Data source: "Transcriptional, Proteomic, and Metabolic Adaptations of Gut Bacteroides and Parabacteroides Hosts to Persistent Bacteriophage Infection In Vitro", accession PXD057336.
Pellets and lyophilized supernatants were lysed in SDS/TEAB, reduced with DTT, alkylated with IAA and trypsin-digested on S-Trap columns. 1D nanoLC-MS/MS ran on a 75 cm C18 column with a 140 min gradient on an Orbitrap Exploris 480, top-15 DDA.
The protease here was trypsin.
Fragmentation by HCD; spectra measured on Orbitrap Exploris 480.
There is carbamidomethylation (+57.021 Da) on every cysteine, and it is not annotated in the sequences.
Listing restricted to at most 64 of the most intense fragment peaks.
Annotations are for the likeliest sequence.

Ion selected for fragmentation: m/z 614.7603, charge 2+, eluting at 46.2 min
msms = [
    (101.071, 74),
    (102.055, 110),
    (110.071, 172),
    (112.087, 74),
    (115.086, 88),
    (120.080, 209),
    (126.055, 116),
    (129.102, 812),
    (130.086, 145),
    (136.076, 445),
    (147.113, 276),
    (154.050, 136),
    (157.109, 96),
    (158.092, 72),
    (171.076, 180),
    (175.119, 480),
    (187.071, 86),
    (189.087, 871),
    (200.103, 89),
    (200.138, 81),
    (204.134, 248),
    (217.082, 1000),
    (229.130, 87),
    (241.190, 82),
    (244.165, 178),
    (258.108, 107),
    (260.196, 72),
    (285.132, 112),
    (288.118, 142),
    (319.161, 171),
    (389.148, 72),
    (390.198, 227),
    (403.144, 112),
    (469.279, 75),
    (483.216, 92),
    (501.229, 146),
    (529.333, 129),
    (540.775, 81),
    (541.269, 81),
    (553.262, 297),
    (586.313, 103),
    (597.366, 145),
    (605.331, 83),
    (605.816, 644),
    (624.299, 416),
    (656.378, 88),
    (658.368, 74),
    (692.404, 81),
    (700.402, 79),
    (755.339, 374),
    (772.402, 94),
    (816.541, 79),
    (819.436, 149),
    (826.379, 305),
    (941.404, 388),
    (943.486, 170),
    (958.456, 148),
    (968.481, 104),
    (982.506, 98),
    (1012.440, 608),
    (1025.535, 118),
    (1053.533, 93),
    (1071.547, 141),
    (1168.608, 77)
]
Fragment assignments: 102.055 (immonium E), 129.102 (y1-18), 130.086 (y1-17), 136.076 (immonium Y), 147.113 (y1), 187.071 (internal AD), 189.087 (a2), 204.134 (y2), 217.082 (b2), 258.108 (internal ADA), 288.118 (b3), 319.161 (y3), 389.148 (internal ADAM), 390.198 (y4), 403.144 (b4), 553.262 (y5), 624.299 (y6), 755.339 (y7), 826.379 (y8), 941.404 (y9), 1012.440 (y10)
Likeliest peptide: SEADAMAYADGK
How sure: 0.99
Modifications: none
Calculated monoisotopic mass: 1227.5078 Da
Precursor mass error: -1.4 ppm
Share of listed intensity explained: 56%
Observed mass: 1227.506 Da
Likely interfering peptide: RIGESIYYAR, charge 2, m/z 614.33; its peaks: 175.119 (y1), 772.402 (y6), 819.436 (b7), 958.456 (y8), 982.506 (b8), 1053.533 (b9), 1071.547 (y9)